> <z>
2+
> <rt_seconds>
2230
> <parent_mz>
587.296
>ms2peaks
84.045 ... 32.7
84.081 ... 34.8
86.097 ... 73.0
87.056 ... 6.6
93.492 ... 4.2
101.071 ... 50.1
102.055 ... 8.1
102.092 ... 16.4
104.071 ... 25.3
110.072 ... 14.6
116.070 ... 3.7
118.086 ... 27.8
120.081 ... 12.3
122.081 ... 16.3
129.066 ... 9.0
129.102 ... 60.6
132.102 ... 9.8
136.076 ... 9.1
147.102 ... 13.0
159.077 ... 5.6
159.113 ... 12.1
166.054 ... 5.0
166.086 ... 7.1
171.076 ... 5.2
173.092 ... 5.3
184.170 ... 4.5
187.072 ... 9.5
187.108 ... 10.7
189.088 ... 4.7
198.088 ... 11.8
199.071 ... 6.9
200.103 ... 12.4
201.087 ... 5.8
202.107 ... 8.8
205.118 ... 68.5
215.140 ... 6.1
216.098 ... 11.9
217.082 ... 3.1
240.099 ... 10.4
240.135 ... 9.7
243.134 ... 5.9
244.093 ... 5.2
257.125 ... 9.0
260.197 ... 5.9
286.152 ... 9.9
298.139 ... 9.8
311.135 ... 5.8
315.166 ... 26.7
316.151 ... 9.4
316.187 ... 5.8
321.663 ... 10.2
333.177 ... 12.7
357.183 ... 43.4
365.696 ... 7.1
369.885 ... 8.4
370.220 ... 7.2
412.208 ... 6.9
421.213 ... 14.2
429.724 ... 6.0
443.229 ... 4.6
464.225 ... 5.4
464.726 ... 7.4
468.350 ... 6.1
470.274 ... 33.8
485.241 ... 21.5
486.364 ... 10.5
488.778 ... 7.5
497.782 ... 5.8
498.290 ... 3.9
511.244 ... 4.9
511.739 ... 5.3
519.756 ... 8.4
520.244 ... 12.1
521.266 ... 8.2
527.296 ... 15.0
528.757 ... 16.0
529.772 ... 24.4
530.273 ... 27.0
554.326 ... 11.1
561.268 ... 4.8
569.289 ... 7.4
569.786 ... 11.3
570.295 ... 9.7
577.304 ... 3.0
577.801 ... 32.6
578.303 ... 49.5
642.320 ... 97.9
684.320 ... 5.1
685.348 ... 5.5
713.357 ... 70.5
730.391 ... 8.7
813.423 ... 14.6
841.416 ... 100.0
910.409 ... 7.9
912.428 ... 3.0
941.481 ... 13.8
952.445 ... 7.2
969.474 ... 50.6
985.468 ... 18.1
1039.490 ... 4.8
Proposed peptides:
1. REALGDAQQSV - confident
PTMs: none
Formula: C47H80N16O19
Calculated mass: 1172.5786 Da
Explained intensity: 56%
Organism: Homo sapiens
Observed mass: 1172.577 Da
Order taken from the database: R1-E2, A3-L4
Assigned peaks:
84.045: imm(E-H2O)
86.097: imm(L/I)
101.071: imm(Q)
102.055: imm(E)
118.086: y(1)+
159.077: int DA-CO
173.092: int EA-CO
187.072: int DA
187.108: y(2)-H2O+
198.088: int QS-H2O
200.103: int AQ
201.087: int EA
205.118: y(2)+
216.098: int QS
244.093: int GDA
257.125: int QQ
286.152: b(2)+
315.166: y(3)-H2O+
316.151: y(3)-NH3+
321.663: b(6)++
333.177: y(3)+
412.208: b(8)-H2O++
421.213: b(8)++
443.229: y(4)-H2O+
470.274: b(4)+
485.241: b(9)++
519.756: b(10)-H2O++
520.244: b(10)-NH3++
527.296: b(5)+
528.757: b(10)++
642.320: b(6)+
713.357: b(7)+
813.423: a(8)+
841.416: b(8)+
941.481: a(9)+
952.445: b(9)-NH3+
969.474: b(9)+

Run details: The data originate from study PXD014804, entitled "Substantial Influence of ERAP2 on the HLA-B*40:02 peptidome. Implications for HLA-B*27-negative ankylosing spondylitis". Sample from Homo sapiens. The sample: strain: HMy2.C1R transfected with HLA-B*40:02; material: B lymphoblastoid cells; extract: HLA class I-bound peptides (W6/32 immunoaffinity, acid elution). The spectra come from peptides that were not subjected to protease digestion. Acquisition: HCD on Q Exactive.